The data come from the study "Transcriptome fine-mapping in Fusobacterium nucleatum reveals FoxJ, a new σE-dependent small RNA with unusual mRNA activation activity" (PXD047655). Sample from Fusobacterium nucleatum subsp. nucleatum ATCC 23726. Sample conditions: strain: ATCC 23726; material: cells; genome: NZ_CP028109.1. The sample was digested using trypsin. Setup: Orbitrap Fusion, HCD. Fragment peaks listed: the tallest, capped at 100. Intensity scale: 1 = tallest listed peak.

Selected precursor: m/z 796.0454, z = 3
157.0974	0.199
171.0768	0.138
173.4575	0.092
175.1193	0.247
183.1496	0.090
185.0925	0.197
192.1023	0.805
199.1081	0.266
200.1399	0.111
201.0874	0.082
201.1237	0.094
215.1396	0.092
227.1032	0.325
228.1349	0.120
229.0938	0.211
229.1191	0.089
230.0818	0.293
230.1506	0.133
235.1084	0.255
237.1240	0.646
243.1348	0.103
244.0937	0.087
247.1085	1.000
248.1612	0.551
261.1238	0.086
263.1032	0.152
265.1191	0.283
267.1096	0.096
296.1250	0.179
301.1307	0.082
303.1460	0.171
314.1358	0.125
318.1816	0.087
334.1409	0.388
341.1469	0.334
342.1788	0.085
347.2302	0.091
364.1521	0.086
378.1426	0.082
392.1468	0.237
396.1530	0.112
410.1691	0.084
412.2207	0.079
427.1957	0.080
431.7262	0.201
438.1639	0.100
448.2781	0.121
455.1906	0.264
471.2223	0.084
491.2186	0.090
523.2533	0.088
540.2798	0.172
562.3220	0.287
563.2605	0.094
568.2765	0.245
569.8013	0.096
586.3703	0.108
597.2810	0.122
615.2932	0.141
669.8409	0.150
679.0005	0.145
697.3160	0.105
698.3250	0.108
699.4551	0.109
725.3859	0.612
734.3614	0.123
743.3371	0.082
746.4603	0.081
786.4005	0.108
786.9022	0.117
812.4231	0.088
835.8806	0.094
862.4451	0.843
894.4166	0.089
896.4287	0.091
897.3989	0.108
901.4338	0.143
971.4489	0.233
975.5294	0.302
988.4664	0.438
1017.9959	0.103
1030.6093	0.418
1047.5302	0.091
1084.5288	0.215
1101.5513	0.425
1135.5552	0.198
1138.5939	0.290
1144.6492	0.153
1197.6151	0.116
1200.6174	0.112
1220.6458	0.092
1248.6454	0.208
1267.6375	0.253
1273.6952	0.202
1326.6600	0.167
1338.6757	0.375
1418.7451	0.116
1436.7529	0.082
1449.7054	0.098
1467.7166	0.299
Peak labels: 230.15 is y2-H2O, 237.12 is a2, 247.11 is b2-H2O, 248.16 is y2, 265.12 is b2, 296.13 is SPE-H2O internal, 314.14 is SPE internal, 334.14 is b3-H2O, 341.15 is PEN internal, 342.18 is NNL internal, 347.23 is y3, 364.15 is AEY internal, 431.73 is y7++, 448.28 is y4, 455.19 is PENN internal, 471.22 is ENNL internal, 562.32 is y5, 568.28 is PENNL internal, 569.80 is y9++, 669.84 is y11++, 679.00 is y17+++, 697.32 is PENNLE internal, 725.39 is y6, 734.36 is y12++, 862.45 is y7, 896.43 is y15-NH3++, 975.53 is y8, 1018.00 is y17++, 1138.59 is y9, 1267.64 is y10, 1338.68 is y11, 1449.71 is y12-H2O, 1467.72 is y12
Candidate: YTSPENNLEAEYIHYNTVTK
P(correct): 99%
Formula: C106H156N26O37
Explained intensity: 46%
Bonds covered: 13 of 19
From protein: Organic solvent tolerance-like N-terminal domain-containing protein (HMPREF0397_0632, D5RBP7)
Residues: 363-382
Species: Fusobacterium nucleatum
Neutral mass: 2385.114 Da